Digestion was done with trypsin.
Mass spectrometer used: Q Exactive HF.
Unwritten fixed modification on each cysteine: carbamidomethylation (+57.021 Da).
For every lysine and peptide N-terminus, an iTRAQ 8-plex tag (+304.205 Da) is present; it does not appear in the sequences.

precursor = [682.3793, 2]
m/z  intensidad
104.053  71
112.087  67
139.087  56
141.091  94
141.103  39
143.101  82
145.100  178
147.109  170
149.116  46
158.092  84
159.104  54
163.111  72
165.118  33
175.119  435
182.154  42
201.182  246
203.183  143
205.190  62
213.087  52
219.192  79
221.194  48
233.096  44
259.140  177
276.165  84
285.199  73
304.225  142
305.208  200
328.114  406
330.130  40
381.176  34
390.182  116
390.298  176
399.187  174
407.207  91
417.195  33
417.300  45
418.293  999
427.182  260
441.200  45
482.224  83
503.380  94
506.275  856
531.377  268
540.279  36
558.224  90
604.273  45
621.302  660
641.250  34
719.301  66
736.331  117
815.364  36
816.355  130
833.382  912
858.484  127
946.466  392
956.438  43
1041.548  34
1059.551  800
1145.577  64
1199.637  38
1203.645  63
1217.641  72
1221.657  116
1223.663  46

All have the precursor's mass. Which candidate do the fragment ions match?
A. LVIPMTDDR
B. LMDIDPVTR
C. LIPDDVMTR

It is C, LIPDDVMTR.

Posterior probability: 99%
Explained peaks: 104.053 imm. M; 112.087 imm. R-17; 158.092 y1-17; 175.119 y1; 213.087 int PD; 233.096 int MT; 259.140 y2-17; 276.165 y2; 328.114 int PDD; 330.130 int DDV; 390.182 y3-17; 390.298 a1; 407.207 y3; 417.195 y7^2; 418.293 b1; 427.182 int PDDV; 441.200 int IPDD; 503.380 a2; 506.275 y4; 531.377 b2; 558.224 int PDDVM; 604.273 y5-17; 621.302 y5; 719.301 y6-17; 736.331 y6; 815.364 y7-18; 816.355 y7-17; 833.382 y7; 858.484 b5; 946.466 y8